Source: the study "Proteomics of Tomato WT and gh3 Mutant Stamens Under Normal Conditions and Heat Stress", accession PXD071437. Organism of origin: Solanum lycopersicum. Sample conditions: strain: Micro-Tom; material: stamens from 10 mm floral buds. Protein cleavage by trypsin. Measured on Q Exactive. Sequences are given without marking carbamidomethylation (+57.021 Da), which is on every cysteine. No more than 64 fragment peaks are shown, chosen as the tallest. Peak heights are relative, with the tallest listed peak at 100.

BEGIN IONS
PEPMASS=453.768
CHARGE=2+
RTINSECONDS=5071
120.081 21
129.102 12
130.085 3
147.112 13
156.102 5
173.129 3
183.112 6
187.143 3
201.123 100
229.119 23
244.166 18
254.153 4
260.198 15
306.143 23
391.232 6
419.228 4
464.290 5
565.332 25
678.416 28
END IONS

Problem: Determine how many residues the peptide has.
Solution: Residue count: 8.

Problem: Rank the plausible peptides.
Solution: DLITGFLK - 0.99

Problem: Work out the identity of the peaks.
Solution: 147.112 = y1 | 260.198 = y2 | 464.290 = y4 | 565.332 = y5 | 678.416 = y6 | 229.119 = b2 | 129.102 = y1-H2O | 130.085 = y1-NH3 | 201.123 = a2 | 306.143 = int(TGF) | 419.228 = int(ITGF) | 120.081 = imm(F)